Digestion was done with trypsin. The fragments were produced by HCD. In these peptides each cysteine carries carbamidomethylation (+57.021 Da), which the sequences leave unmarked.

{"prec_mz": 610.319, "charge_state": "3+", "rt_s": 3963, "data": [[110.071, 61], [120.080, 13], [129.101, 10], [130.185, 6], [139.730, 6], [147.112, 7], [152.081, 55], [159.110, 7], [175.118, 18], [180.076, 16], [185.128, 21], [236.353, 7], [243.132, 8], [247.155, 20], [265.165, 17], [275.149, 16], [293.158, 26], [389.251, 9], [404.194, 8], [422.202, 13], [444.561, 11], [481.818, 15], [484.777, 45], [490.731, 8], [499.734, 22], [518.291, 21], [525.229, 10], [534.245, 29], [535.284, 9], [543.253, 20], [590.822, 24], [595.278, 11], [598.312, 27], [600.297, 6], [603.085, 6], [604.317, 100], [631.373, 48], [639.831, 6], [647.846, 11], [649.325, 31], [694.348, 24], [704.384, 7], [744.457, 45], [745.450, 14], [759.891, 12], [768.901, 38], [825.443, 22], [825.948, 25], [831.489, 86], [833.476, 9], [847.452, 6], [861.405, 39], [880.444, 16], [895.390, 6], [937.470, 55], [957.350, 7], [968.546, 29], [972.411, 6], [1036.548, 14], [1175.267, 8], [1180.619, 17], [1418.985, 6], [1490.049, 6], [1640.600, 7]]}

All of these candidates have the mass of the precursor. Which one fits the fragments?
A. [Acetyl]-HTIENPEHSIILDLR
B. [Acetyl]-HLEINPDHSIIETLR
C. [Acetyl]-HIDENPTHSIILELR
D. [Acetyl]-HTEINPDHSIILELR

[Acetyl]-HLEINPDHSIIETLR, listed as B. How many b and y ions match? 3 for A, 22 for B, 5 for C and 3 for D.

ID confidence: near certain
Annotation:
mz,ion
110.071,imm. H
152.081,a1
175.118,y1
180.076,b1
243.132,internal LE
265.165,a2
275.149,b2-H2O
293.158,b2
389.251,y3
404.194,b3-H2O
422.202,b3
484.777,y8(2+)
490.731,b8-H2O(2+)
499.734,b8(2+)
518.291,y4
534.245,b9-H2O(2+)
535.284,b4
543.253,b9(2+)
590.822,y10(2+)
604.317,parent-H2O(3+)
631.373,y5
647.846,y11(2+)
649.325,b5
704.384,y12(2+)
744.457,y6
759.891,y13-H2O(2+)
768.901,y13(2+)
825.443,y14(2+)
825.948,y14(2+)+i
831.489,y7
861.405,b7
968.546,y8
1180.619,y10